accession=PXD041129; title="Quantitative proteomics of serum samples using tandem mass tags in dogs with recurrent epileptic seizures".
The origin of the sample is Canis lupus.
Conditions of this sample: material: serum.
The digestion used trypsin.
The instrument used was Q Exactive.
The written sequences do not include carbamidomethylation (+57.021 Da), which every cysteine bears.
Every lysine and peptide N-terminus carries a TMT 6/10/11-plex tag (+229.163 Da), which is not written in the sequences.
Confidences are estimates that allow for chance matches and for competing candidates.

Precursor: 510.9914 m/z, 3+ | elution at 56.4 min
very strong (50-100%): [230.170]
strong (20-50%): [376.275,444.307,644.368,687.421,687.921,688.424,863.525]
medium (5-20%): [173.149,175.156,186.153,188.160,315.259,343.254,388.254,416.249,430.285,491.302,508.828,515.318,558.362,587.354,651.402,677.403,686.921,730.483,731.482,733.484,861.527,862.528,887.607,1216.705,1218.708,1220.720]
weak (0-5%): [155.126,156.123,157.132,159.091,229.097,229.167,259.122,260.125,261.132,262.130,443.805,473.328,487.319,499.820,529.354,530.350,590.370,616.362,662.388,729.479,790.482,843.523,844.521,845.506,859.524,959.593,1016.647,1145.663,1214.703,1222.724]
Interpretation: WVEPGKK 0.98
Mods: only the fixed ones
Chemical formula: C64[13C]12H122N13[15N]3O16
Error: -1.0 ppm
Explained intensity: 37%
Protein match: Complement C3 (C3, A0A8C0NYP3)
Position in protein: 1270-1276
Protein's organism: Canis lupus
Measured neutral mass: 1529.952 Da
Residues the ladder does not order: P4-K6
Annotated peaks:
immonium W 159.091
intact tag 230.170
y1 376.275
a1 388.254
b1 416.249
y4^2 444.307
a2 487.319
y5-H2O^2 499.820
y5^2 508.828
b2 515.318
y6^2 558.362
a3 616.362
y4 887.607
y5 1016.647